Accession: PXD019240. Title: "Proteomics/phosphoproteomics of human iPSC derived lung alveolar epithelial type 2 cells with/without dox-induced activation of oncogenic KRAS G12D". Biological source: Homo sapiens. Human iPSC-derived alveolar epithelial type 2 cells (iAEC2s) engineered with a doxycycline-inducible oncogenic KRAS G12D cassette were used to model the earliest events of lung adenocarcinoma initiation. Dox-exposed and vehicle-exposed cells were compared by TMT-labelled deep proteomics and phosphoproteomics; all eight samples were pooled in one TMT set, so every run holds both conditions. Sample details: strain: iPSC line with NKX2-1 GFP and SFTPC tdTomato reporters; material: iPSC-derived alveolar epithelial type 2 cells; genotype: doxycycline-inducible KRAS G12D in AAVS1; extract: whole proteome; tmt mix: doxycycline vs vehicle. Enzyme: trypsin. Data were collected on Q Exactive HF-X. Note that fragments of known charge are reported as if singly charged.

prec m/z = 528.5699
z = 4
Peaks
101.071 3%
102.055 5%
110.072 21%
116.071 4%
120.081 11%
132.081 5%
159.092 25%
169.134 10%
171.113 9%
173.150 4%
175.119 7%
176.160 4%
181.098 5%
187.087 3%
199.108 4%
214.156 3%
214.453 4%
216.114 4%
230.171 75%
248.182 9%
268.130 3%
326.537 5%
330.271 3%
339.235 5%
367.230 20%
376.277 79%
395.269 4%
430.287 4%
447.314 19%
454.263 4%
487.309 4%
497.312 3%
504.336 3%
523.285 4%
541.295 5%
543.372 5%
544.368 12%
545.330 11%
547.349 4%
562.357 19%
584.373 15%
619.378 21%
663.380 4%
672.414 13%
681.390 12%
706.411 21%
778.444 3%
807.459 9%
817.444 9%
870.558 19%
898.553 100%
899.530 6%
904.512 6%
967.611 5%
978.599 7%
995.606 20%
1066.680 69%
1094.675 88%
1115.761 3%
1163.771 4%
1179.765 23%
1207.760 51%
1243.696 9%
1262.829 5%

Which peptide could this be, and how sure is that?
[TMT6plex]-HSSK[TMT6plex]PVLPTSGWK[TMT6plex] - very strong

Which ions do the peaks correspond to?
110.072: imm H; 159.092: imm W; 171.113: int. PT-CO; 181.098: int. PT-H2O; 199.108: int. PT; 230.171: intact tag; 339.235: a1; 367.230: b1; 376.277: y1; 454.263: b2; 523.285: b3-H2O; 541.295: b3; 545.330: y2-NH3; 562.357: y2; 619.378: y3; 706.411: y4; 807.459: y5; 870.558: a4; 898.553: b4; 904.512: y6; 967.611: a5; 995.606: b5; 1066.680: a6; 1094.675: b6; 1179.765: a7; 1207.760: b7